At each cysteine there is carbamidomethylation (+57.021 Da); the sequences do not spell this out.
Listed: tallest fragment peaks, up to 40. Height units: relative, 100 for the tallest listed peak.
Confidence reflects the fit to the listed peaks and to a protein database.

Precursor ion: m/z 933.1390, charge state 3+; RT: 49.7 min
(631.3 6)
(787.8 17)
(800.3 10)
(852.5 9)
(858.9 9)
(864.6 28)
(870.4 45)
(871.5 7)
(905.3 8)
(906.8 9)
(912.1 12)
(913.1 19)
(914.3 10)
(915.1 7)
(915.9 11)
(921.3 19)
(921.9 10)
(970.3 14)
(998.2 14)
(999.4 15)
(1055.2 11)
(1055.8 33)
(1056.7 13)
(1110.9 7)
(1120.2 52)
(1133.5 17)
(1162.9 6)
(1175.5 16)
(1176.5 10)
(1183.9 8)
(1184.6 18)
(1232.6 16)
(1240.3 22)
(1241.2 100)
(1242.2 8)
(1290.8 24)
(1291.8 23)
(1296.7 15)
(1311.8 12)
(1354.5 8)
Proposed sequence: TSQNQEDQYEALEKYGIDLVQAVR
Confidence: 0.99
Other possibilities: nothing close
PTMs: none | Chemical formula: C120H189N33O44 | Calculated monoisotopic mass: 2796.3566 Da | Precursor mass error: +13.8 ppm | Explained intensity: 53% | Taxon: Trichococcus patagoniensis | Peptide ends: one end was not made by the enzyme
Ion assignments:
mz,ion
631.3,y11 2+
787.8,y14 2+
800.3,y7
852.5,y15 2+
870.4,y22 3+
905.3,b15-H2O 2+
970.3,y9
998.2,y17 2+
999.4,b17 2+
1055.8,y18 2+
1110.9,y19-H2O 2+
1120.2,y19 2+
1133.5,y10
1162.9,b20 2+
1183.9,y20 2+
1241.2,y21 2+
1311.8,b23 2+

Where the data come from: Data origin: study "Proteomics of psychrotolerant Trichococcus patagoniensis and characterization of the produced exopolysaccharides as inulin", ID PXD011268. The sample was sourced from Trichococcus patagoniensis. Sample details: strain: DSM 18806T; material: cells; treatment: growth at 0 °C; extract: French press lysate, in-gel tryptic digest; fraction: gel slice b. Digested with trypsin. MS instrument: LTQ Orbitrap | fragmentation: CID. Expect fragment mass errors of up to 0.5 m/z.